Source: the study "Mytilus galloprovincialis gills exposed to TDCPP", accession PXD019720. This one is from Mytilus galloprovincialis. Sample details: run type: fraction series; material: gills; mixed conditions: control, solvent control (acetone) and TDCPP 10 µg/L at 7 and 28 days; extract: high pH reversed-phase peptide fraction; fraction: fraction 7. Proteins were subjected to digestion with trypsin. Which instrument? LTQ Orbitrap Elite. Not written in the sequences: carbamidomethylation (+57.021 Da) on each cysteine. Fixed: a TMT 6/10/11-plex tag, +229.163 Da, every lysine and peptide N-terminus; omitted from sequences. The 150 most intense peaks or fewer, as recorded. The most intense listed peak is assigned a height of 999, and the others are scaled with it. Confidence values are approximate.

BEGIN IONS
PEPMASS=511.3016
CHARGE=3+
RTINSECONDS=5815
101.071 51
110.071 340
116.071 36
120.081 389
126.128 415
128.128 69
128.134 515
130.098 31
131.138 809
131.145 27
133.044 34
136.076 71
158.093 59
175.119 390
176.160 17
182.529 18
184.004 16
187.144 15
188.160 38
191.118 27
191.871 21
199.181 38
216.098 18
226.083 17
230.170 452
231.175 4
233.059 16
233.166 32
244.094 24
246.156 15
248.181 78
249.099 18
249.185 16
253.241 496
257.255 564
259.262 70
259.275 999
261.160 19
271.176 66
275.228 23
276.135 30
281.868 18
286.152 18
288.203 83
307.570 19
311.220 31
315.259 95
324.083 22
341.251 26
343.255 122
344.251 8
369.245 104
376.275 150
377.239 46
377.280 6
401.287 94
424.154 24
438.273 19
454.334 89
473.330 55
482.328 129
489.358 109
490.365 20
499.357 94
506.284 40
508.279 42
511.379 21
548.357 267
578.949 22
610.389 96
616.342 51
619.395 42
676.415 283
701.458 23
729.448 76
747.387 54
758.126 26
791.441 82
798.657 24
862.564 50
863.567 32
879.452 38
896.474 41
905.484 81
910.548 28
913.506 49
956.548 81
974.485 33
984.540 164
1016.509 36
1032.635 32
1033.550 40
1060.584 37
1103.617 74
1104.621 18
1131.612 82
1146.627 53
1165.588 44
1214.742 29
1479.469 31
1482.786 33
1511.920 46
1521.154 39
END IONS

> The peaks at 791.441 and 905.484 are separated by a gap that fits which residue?
A difference of 114.043 is observed; it matches asparagine (N), residue mass 114.043.

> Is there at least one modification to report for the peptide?
No reportable modification.

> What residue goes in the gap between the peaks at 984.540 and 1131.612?
Delta = 147.072; match: phenylalanine (F) (residue mass 147.068).

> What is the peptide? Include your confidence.
- RIQNDGAFLLR [99%]

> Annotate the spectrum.
  101.071 immonium Q
  120.081 immonium F
  126.128 tag reporter
  128.128 tag reporter
  128.134 tag reporter
  131.138 tag reporter
  131.145 tag reporter
  158.093 y1-NH3
  175.119 y1
  230.170 intact tag
  231.175 intact tag 13C
  244.094 internal DGA
  271.176 y2-NH3
  276.135 internal GAF
  288.203 y2
  401.287 y3
  482.328 b2-NH3
  499.357 b2
  548.357 y4
  610.389 b3-NH3
  619.395 y5
  676.415 y6
  791.441 y7
  896.474 b6-NH3
  905.484 y8
  913.506 b6
  956.548 a7
  984.540 b7
  1016.509 y9-NH3
  1033.550 y9
  1103.617 a8
  1104.621 a8 13C
  1131.612 b8
  1146.627 y10

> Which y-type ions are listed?
y1, y2, y3, y4, y5, y6, y7, y8, y9 and y10.